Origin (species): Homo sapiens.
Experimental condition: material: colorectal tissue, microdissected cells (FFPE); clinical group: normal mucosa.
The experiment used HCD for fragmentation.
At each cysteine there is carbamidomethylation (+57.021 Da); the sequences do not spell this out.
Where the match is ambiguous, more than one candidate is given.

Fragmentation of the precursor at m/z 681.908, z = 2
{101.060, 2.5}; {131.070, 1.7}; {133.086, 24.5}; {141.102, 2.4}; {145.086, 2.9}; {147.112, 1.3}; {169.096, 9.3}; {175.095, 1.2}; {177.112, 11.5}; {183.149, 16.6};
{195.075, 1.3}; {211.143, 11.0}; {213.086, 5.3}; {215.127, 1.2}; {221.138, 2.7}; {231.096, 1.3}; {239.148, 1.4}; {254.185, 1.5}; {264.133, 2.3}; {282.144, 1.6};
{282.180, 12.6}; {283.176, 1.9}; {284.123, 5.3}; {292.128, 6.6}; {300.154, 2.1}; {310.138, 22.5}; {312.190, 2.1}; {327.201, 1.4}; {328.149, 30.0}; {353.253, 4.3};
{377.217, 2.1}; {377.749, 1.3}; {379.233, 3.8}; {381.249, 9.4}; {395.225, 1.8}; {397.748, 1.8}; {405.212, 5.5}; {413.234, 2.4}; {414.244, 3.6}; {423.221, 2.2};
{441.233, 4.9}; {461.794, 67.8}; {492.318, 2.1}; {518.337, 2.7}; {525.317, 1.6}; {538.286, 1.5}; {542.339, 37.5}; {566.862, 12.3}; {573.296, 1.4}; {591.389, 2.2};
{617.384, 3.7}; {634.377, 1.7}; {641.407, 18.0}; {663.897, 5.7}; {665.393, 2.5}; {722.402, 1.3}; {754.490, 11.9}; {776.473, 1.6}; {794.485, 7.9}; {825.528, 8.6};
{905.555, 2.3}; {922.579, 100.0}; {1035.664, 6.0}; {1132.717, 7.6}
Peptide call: (ac)-STPLPAIVPAARK (prob. 0.99)
Elemental formula: C62H107N17O17
Theoretical neutral mass: 1361.8031 Da
Backbone bonds with an ion: 9 of 12
Organism: Homo sapiens
Annotated peaks: {"y1": 147.112, "y5": 542.339, "y6": 641.407, "y7": 754.490, "y7++": 377.749, "y8": 825.528, "y9": 922.579, "y9++": 461.794, "y10": 1035.664, "y10++": 518.337, "y11": 1132.717, "y11++": 566.862, "y12++": 617.384, "b2": 231.096, "b3": 328.149, "b4": 441.233, "b5": 538.286, "b7": 722.402, "y5-NH3": 525.317, "y9-NH3": 905.555, "b2-H2O": 213.086, "b3-H2O": 310.138, "b4-H2O": 423.221, "a3": 300.154, "int. PA-CO": 141.102, "int. PA": 169.096, "int. PL-CO": 183.149, "int. PL": 211.143, "int. LPA": 282.180, "int. TPL": 312.190, "int. PLPA": 379.233, "int. PAIV": 381.249, "int. PLPAI": 492.318}